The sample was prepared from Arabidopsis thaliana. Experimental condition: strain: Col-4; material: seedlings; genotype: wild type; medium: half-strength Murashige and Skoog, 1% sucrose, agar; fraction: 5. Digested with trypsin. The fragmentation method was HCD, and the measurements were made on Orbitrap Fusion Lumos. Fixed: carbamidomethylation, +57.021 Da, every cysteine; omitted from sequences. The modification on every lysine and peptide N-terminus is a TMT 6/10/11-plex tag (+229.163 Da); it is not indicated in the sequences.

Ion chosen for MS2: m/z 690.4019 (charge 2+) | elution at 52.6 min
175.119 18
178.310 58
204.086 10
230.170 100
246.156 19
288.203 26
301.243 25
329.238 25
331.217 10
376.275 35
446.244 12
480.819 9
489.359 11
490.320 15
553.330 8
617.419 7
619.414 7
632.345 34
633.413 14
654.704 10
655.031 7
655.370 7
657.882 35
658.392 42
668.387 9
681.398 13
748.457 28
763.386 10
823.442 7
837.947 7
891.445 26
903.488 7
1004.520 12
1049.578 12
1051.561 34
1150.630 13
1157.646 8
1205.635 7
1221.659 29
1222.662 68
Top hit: VSTDMQLK
Assignment confidence: very strong, 99%
Formula: C54[13C]8H108N12[15N]2O18S
Precursor mass error: -0.2 ppm
Intensity explained: 43%
Backbone bonds with an ion: 5 of 7
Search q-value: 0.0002
Observed mass: 1378.789 Da
Assignments:
175.119 18 unassigned
178.310 58 unassigned
204.086 10 unassigned
230.170 100 tag ion
246.156 19 unassigned
288.203 26 unassigned
301.243 25 a1
329.238 25 b1
331.217 10 unassigned
376.275 35 y1
446.244 12 unassigned
480.819 9 unassigned
489.359 11 y2
490.320 15 unassigned
553.330 8 unassigned
617.419 7 y3
619.414 7 unassigned
632.345 34 b4
633.413 14 unassigned
654.704 10 unassigned
655.031 7 unassigned
655.370 7 unassigned
657.882 35 unassigned
658.392 42 unassigned
668.387 9 unassigned
681.398 13 parent-18^2+
748.457 28 y4
763.386 10 b5
823.442 7 unassigned
837.947 7 unassigned
891.445 26 b6
903.488 7 unassigned
1004.520 12 b7
1049.578 12 unassigned
1051.561 34 y7
1150.630 13 unassigned
1157.646 8 unassigned
1205.635 7 unassigned
1221.659 29 unassigned
1222.662 68 unassigned